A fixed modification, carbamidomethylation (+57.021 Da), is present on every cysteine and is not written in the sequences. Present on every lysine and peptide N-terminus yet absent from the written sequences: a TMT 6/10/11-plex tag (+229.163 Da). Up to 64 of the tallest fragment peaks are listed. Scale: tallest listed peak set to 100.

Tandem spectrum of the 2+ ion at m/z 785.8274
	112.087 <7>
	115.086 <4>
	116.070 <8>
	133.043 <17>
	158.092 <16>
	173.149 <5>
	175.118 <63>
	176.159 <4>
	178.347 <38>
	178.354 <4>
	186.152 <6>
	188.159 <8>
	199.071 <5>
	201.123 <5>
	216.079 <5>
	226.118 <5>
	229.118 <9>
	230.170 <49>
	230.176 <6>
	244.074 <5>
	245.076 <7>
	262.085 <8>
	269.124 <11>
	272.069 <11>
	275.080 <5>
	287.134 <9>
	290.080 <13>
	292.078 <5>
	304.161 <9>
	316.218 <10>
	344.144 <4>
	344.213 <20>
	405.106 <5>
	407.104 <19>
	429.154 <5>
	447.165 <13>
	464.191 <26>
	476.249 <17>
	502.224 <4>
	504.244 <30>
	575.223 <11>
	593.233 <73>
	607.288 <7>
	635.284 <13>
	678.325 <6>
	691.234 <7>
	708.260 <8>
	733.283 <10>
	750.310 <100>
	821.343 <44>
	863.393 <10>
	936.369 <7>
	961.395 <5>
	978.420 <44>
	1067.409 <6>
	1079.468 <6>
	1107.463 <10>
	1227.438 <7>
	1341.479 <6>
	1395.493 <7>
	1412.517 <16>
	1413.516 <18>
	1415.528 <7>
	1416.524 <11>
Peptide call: NCMDIDECER
Chance of being right: 99%
PTMs: only the fixed ones | Monoisotopic mass: 1569.6425 Da | Error: -1.4 ppm | Matched intensity: 79% | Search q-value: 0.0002 | Observed mass: 1569.640 Da | Residues the ladder does not order: none
Ions assigned:
ion	m/z
imm(R-NH3)	112.087
imm(C(cam))	133.043
y1-NH3	158.092
y1	175.118
int(DI-CO)	201.123
int(DI)	229.118
whole tag	230.170
int(DE)	245.076
int(EC-CO)	262.085
int(EC-H2O)	272.069
y2-NH3	287.134
int(EC)	290.080
int(CM)	292.078
y2	304.161
a1	316.218
int(DID)	344.144
b1	344.213
int(DEC)	405.106
int(CMD)	407.104
y3-NH3	447.165
y3	464.191
a2	476.249
b2	504.244
y4-H2O	575.223
y4	593.233
a3	607.288
b3	635.284
y5-NH3	691.234
y5	708.260
b4-NH3	733.283
b4	750.310
y6	821.343
b5	863.393
y7	936.369
b6-NH3	961.395
b6	978.420
y8	1067.409
a7	1079.468
b7	1107.463
y9	1227.438

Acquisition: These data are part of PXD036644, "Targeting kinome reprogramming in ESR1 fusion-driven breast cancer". Organisms in this study: Homo sapiens and Mus musculus. Sample details: material: patient-derived xenograft tumor; clinical group: ER-positive breast cancer; fraction: 04. Digestion: trypsin. Instrument: LTQ Orbitrap (fragmentation by HCD).